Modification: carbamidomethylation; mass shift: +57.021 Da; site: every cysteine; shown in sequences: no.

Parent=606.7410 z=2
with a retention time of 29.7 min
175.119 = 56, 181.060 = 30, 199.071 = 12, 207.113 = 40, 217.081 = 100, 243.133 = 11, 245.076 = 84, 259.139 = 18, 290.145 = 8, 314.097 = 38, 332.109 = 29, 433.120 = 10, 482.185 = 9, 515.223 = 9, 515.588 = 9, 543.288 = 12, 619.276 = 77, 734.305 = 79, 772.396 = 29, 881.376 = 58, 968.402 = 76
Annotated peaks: 175.12 y1; 290.15 y2; 619.28 y5; 734.31 y6; 881.38 y7; 968.40 y8; 245.08 b2; 332.11 b3; 515.22 y4-NH3; 314.10 b3-H2O; 217.08 a2
Best hit: DESFDSNQDR
Certainty: almost certain, 99%
Mods: none | Intensity explained: 77% | From protein: LPS-assembly protein LptD (lptD, Q9I5U2) | Neutral mass: 1211.467 Da | Stretches of unproven order: D1-E2, S6-Q8

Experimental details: The sample under study is from Pseudomonas aeruginosa PAO1. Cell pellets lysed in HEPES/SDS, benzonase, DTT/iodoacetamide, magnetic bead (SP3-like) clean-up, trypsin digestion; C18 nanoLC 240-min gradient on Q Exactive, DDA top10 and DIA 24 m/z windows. Experimental condition: material: cells; medium: M9 minimal medium; time: 16 h (mid-log phase). Digestion was done with trypsin. Instrument of acquisition: Q Exactive.